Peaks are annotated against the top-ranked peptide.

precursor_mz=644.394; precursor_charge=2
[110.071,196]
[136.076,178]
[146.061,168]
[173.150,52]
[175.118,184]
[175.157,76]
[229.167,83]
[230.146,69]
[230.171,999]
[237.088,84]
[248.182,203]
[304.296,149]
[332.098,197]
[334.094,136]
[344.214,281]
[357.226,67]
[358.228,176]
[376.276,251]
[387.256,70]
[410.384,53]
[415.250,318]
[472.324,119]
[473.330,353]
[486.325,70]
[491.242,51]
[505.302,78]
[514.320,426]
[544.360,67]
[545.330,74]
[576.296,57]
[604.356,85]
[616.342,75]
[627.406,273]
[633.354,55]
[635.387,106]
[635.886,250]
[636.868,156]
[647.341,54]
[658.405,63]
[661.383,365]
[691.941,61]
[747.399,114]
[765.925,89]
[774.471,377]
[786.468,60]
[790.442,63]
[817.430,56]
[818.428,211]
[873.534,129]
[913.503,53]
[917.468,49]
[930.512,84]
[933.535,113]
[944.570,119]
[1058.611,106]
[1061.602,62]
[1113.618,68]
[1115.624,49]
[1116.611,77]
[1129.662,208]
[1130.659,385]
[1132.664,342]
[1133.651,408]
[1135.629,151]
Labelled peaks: 376.276 (y1 +K(tmt)) | 604.356 (y3 +NN) | 661.383 (y4 +G) | 774.471 (y5 +I) | 873.534 (y6 +V) | 944.570 (y7 +A) | 344.214 (b1 +(tmt)-N) | 415.250 (b2 +A) | 514.320 (b3 +V) | 627.406 (b4 +I) | 387.256 (a2) | 486.325 (a3) | 635.387 (prec-H2O^2) | 635.886 (prec-NH3^2) | 230.171 (cleaved tag)
Sequence: (tmt)-NAVIGNNK(tmt) [0.99]
Modified residues: a TMT 6/10/11-plex tag on the N-terminus and a TMT 6/10/11-plex tag on K8
Calculated mass: 1286.7712 Da
Backbone bonds with an ion: 6 of 7
Measured neutral mass: 1286.773 Da
Residues whose order the peaks leave open: none

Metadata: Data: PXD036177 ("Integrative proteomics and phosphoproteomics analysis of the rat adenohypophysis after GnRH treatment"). This sample is of Rattus norvegicus origin. Conditions of this sample: material: adenohypophysis; multiplexed conditions: negative control and GnRH (gonadorelin) treated. The peptides result from digestion with trypsin. Note that the data were acquired on Q Exactive HF with HCD fragmentation.